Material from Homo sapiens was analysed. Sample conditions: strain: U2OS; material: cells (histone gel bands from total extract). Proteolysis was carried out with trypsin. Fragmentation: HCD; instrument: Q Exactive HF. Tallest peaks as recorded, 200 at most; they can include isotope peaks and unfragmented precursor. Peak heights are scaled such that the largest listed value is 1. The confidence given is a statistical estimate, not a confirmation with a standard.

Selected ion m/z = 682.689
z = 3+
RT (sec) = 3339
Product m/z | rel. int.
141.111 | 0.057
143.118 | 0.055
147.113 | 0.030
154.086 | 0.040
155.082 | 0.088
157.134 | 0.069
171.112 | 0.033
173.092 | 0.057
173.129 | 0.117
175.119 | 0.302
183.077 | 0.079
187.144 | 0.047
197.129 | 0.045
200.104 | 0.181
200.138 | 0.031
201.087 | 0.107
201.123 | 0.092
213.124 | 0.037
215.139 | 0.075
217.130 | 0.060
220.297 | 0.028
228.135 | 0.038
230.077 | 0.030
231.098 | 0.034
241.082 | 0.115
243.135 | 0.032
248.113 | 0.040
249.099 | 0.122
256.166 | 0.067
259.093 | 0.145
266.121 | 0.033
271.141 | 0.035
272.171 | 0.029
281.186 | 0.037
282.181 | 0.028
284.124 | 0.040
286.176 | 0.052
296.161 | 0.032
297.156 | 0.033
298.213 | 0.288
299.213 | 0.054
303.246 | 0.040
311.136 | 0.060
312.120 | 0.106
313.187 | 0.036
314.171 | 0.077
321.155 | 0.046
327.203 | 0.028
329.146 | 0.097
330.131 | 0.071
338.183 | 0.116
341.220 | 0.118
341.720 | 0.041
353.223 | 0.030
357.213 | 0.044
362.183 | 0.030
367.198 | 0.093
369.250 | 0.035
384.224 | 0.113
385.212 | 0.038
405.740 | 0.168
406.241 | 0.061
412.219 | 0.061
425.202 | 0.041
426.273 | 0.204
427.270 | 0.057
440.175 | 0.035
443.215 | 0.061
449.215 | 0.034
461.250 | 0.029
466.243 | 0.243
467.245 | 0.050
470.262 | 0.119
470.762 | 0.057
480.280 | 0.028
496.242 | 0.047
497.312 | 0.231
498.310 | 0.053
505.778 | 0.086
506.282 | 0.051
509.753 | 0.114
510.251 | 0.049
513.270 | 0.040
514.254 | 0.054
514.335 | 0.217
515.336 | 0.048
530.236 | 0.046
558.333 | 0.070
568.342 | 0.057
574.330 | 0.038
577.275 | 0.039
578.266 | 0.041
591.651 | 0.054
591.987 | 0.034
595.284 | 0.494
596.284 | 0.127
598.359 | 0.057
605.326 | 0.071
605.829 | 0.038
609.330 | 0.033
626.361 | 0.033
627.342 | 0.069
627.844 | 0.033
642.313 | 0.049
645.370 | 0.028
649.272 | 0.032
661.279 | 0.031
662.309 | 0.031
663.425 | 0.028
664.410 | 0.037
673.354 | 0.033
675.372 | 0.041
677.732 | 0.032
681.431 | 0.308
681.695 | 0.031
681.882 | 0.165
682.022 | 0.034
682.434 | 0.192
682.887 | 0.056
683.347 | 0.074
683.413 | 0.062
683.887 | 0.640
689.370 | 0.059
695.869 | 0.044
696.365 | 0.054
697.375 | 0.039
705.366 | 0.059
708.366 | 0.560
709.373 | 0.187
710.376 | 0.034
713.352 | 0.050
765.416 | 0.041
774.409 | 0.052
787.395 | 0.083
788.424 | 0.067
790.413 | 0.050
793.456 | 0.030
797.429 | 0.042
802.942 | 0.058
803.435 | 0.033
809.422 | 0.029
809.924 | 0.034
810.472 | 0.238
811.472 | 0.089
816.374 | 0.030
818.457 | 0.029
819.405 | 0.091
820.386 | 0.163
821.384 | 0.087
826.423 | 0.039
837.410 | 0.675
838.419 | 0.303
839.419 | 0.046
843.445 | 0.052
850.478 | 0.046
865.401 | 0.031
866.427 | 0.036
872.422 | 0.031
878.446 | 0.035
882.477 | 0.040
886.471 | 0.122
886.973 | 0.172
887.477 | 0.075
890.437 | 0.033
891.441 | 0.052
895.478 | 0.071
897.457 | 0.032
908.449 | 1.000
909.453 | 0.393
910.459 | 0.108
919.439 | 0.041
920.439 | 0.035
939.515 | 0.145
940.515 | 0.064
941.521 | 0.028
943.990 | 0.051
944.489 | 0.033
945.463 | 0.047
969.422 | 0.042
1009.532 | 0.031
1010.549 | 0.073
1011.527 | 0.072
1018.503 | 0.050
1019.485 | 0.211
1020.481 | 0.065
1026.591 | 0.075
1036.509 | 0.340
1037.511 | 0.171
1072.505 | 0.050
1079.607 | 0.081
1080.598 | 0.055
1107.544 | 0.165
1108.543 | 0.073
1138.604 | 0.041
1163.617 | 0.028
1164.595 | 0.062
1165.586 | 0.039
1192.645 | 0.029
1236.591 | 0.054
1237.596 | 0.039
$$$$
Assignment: LK[+56.0262]QAK[+56.0262]EEAQAEIEQYR (70%)
Measured neutral mass: 2045.045 Da
Fragment annotation:
m/z 908.449: y7
m/z 837.410: y6
m/z 708.366: y5
m/z 595.284: y4
m/z 909.453: y7 13C
m/z 1036.509: y8
m/z 838.419: y6 13C
m/z 175.119: y1
m/z 298.213: b2
m/z 466.243: y3
m/z 810.472: b6
m/z 497.312: b4
m/z 1019.485: y8-NH3
m/z 426.273: b3
m/z 709.373: y5 13C
m/z 200.104: int(QA)
m/z 1037.511: y8 13C
m/z 405.740: b6++
m/z 1107.544: y9
m/z 820.386: y6-NH3
m/z 939.515: b7
m/z 259.093: int(EE)
m/z 596.284: y4 13C
m/z 470.262: b7++
m/z 341.220: b5++
m/z 338.183: y2
m/z 241.082: int(EE-H2O)
m/z 509.753: y8-H2O++
m/z 384.224: int(K[+56.0262]QA)
m/z 910.459: y7 13C2
m/z 201.087: int(EA)
m/z 312.120: int(EEA-H2O)
m/z 329.146: int(EAQ)
m/z 819.405: y6-H2O
m/z 811.472: b6 13C
m/z 821.384: y6-NH3 13C
m/z 505.778: b8++
m/z 183.077: int(EA-H2O)
m/z 314.171: int(K[+56.0262]E)
m/z 215.139: int(EI-CO)
m/z 1010.549: b8
m/z 1108.543: y9 13C
m/z 330.131: int(EEA)
m/z 605.326: b10++
m/z 256.166: int(AK[+56.0262])
m/z 1020.481: y8-NH3 13C
m/z 940.515: b7 13C
m/z 406.241: b6++ 13C
m/z 443.215: int(K[+56.0262]EE)
m/z 311.136: int(EAQ-H2O)
m/z 568.342: int(K[+56.0262]QAK[+56.0262])
m/z 470.762: b7++ 13C
m/z 173.092: int(EA-CO)
m/z 299.213: b2 13C
m/z 1236.591: y10
m/z 514.254: int(AK[+56.0262]EE)
m/z 286.176: int(K[+56.0262]E-CO)
m/z 506.282: b8++ 13C
m/z 1018.503: y8-H2O
m/z 467.245: y3 13C
m/z 510.251: y8-H2O++ 13C
m/z 839.419: y6 13C2
m/z 321.155: y2-NH3
m/z 341.720: b5++ 13C
m/z 425.202: int(K[+56.0262]EE-H2O)
m/z 1138.604: b9
m/z 513.270: int(QAK[+56.0262]E)
m/z 577.275: y4-H2O
m/z 1237.596: y10 13C
m/z 605.829: b10++ 13C
m/z 664.410: b5-NH3
m/z 281.186: b2-NH3
m/z 313.187: int(K[+56.0262]Q)
m/z 271.141: int(AQA)
m/z 231.098: int(EE-CO)
m/z 449.215: y3-NH3
m/z 710.376: y5 13C2
m/z 890.437: y7-H2O
m/z 296.161: int(K[+56.0262]E-H2O)
m/z 243.135: int(EI)
m/z 663.425: b5-H2O
m/z 941.521: b7 13C2
m/z 480.280: b4-NH3